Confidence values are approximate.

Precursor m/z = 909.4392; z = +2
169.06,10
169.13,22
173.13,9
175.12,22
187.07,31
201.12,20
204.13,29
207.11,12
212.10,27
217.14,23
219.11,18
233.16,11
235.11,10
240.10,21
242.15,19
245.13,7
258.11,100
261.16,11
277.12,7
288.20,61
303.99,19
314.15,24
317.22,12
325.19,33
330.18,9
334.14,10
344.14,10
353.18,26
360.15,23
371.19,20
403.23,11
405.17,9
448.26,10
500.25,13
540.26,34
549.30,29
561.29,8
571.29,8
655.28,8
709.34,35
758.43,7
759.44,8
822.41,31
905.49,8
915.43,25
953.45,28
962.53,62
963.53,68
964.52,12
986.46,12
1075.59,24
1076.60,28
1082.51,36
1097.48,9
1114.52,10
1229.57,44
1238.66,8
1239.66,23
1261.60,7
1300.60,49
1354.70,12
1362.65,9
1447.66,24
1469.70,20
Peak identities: b_3+ (258.11), y_11+ (1300.60), y_10+ (1229.57), y_9+ (1082.51), y_6+ (709.34), y_7+ (822.41), b_2+ (187.07), y_2+ (204.13), y_5+ (549.30), y_8+ (953.45), b_4-H2O+ (353.18), y_12+ (1447.66), b_3-H2O+ (240.10), b_4+ (371.19), internal GAL (242.15), internal FA (219.11), b_5-H2O+ (500.25), y_3+ (317.22), internal ALFA (403.23), internal LF (261.16), internal LF-CO (233.16), y_4+ (448.26), b_2-H2O+ (169.06), b_6-H2O+ (571.29), internal FE (277.12)
Plausible peptides:
  EGALFAFEMLC[+57.0215]TMLGK - 0.99
PTMs: carbamidomethylation on C11 | Calculated mass: 1816.8562 Da | Matched intensity: 46% | Cleavages seen: 13 of 15 | Protein: Stalled ribosome sensor GCN1 (GCN1, Q92616) | Residues: 1436-1451 | Precursor neutral mass: 1816.864 Da | Order not fixed by the main ion series: E1-G2, G15-K16

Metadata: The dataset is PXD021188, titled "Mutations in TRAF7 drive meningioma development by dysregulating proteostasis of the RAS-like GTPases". Organism of origin: Homo sapiens. Sample details: material: primary meningeal cells; extract: tryptic digest, total proteome. Cleavage enzyme: trypsin. The data come from Q Exactive HF.